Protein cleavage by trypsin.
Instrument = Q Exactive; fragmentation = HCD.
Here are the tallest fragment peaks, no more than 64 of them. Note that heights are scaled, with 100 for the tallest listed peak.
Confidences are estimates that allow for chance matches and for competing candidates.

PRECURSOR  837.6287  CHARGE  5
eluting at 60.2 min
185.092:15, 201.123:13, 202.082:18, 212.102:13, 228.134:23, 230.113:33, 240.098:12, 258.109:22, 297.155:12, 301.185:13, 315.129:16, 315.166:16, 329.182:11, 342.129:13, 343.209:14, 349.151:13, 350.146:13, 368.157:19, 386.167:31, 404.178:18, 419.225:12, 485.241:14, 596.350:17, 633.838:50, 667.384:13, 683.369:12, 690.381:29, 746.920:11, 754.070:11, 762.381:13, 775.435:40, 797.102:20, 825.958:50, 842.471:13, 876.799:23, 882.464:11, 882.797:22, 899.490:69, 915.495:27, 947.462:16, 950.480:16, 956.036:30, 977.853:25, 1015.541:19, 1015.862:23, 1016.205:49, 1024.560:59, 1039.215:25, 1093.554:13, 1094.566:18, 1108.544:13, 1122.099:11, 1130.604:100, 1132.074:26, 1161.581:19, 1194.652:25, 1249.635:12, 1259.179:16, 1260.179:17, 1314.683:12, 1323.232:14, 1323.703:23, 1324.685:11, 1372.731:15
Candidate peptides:
1) SSTGAVTTSNYANWVQEKPDHLFTGLIGGTNNRAPGVPAR - high, 99%
Modified residues: none
Theoretical neutral mass: 4183.0835 Da
Mass error: +5.6 ppm
Matched intensity: 68%
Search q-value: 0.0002
Fragment assignments: internal VT = 201.123, internal SN = 202.082, internal TGA-H2O = 212.102, internal VQ = 228.134, internal TGA = 230.113, b3-H2O = 258.109, b4-H2O = 315.129, internal TGAV = 329.182, y3 = 343.209, internal NYA = 349.151, internal PDH = 350.146, b5-H2O = 386.167, b5 = 404.178, b6-H2O = 485.241, y6 = 596.350, y13^2 = 633.838, y7 = 667.384, y20^3 = 683.369, y14^2 = 690.381, y15^2 = 746.920, y22^3 = 754.070, y16^2 = 775.435, y17^2 = 825.958, y25^3 = 882.464, y25^3+i = 882.797, y18^2 = 899.490, y26^3 = 915.495, y19^2 = 956.036, y28^3 = 1015.541, y20^2 = 1024.560, y29^3 = 1039.215, y30^3 = 1093.554, y22-NH3^2 = 1122.099, y22^2 = 1130.604, y23^2 = 1194.652, y13-NH3 = 1249.635, y24^2 = 1259.179, y25-NH3^2 = 1314.683, y26^2 = 1372.731